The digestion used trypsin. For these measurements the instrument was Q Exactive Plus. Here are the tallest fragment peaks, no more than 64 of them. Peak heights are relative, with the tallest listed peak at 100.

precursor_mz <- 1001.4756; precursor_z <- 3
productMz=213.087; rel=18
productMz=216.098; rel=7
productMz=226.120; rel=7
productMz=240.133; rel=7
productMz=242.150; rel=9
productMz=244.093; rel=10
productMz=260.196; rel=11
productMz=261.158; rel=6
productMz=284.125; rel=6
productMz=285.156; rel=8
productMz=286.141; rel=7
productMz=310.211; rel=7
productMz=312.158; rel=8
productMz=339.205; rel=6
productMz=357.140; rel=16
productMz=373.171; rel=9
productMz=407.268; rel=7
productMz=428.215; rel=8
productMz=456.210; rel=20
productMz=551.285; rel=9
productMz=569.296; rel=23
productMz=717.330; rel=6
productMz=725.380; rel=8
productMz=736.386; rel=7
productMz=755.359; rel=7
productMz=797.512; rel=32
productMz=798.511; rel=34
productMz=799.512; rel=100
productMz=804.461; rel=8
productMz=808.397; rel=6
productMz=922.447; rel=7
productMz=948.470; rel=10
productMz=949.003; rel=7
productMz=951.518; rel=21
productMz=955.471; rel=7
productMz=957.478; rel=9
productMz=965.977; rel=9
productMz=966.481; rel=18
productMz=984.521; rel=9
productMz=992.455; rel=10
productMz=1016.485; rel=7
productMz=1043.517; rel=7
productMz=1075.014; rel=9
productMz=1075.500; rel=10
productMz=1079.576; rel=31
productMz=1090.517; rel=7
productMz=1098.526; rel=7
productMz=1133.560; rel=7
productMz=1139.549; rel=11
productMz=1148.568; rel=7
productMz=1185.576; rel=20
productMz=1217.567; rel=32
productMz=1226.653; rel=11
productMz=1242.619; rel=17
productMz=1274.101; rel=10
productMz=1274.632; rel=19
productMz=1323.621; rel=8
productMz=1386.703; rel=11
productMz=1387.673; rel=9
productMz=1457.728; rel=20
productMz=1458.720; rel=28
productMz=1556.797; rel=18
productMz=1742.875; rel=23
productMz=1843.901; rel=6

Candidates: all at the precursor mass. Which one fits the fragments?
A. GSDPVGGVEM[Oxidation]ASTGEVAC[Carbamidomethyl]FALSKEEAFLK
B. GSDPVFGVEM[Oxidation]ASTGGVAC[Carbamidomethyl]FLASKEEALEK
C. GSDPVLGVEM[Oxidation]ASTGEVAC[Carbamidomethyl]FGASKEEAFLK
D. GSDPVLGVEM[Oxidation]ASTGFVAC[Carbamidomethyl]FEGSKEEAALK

C (GSDPVLGVEM[Oxidation]ASTGEVAC[Carbamidomethyl]FGASKEEAFLK). b and y ions matched to peaks: 8 for A, 4 for B, 20 for C and 13 for D.

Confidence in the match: secure
Annotation:
y2 260.196
y3 407.268
y6 736.386
y8 951.518
y10 1079.576
y11 1226.653
y13 1457.728
y14 1556.797
y16 1742.875
y17 1843.901
y17^2+ 922.447
y18^2+ 965.977
y20^2+ 1075.014
y23^2+ 1217.567
y24^2+ 1274.101
y25^2+ 1323.621
b4 357.140
b5 456.210
b6 569.296
b8 725.380
y23-CH4SO^2+ 1185.576
b6-H2O 551.285
a5 428.215
internal GAS 216.098
internal GVE 286.141
internal PVL 310.211
internal DPV 312.158
y18^2+ isotope 966.481
y13 isotope 1458.720